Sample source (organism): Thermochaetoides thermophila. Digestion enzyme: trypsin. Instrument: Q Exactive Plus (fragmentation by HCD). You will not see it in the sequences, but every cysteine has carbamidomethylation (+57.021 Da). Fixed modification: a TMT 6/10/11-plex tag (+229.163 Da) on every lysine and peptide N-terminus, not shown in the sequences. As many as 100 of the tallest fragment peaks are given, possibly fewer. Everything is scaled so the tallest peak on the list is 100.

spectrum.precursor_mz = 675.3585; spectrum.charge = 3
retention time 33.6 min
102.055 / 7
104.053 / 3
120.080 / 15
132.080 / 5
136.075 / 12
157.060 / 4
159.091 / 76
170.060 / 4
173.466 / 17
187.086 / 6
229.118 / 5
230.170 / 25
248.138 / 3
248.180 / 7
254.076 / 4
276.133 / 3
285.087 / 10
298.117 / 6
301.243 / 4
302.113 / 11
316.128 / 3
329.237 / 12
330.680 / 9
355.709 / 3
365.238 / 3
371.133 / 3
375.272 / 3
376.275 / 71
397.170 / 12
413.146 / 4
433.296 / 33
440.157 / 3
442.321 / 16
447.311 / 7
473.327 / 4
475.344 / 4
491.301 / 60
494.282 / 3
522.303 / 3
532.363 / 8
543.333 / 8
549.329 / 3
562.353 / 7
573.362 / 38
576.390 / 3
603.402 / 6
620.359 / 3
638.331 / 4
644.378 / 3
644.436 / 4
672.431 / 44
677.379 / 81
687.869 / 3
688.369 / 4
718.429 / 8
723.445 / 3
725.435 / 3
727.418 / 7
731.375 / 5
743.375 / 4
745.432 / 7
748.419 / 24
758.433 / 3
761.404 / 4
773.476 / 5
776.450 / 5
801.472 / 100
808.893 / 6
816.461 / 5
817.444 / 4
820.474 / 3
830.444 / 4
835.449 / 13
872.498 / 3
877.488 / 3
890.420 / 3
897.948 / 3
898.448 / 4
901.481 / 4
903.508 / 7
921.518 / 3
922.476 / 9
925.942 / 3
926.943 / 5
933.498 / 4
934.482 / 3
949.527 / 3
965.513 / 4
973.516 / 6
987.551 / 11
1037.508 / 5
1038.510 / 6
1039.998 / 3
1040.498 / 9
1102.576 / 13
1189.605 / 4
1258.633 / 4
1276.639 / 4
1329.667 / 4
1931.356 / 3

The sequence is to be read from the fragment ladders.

The precursor sits at m/z 675.3585 with charge 3+, so the neutral mass is 2023.054 Da.

The y ladder begins at 19.018 (water plus a proton) and is read from the C-terminus:
y1 376.275: +357.257 = K(+229.16)
y2 491.301: +115.026 = D
y3 677.379: +186.078 = W
y4 748.419: +71.040 = A
y5 835.449: +87.030 = S
y6 922.476: +87.027 = S
y7 1037.508: +115.032 = D
From the final y ion to the full peptide (MH+): 986.55 = a gap, not read here

The b ladder begins at 1.007 (a proton) and is read from the N-terminus:
b1 329.237: +328.230 = V with the terminal +229.16
b2 442.321: +113.084 = L/I
b3 573.362: +131.041 = M
b4 672.431: +99.069 = V
b5 801.472: +129.041 = E
b6 987.551: +186.079 = W
b7 1102.576: +115.025 = D
b8 1189.605: +87.029 = S
b9 1276.639: +87.034 = S

Spectrum assigned to VLMVEWDSSAWDK (calc. 2023.049 Da). The steps do not tell L from I, so the letters chosen there are not shown by the ladders.

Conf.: 99%
Identified fragments: Imm-E at 102.055; Imm-M at 104.053; Imm-W at 159.091; internal VE at 229.118; intact tag at 230.170; internal EW-18 at 298.117; a1 at 301.243; internal WD at 302.113; internal EW at 316.128; b1 at 329.237; y3-17^2 at 330.680; y1 at 376.275; b2 at 442.321; y2 at 491.301; b3 at 573.362; a4 at 644.436; b4 at 672.431; y3 at 677.379; y4 at 748.419; a5 at 773.476; b5 at 801.472; y5-18 at 817.444; y5 at 835.449; y6 at 922.476; b6 at 987.551; y7 at 1037.508; b7 at 1102.576; b8 at 1189.605; b9-18 at 1258.633; b9 at 1276.639; b10-18 at 1329.667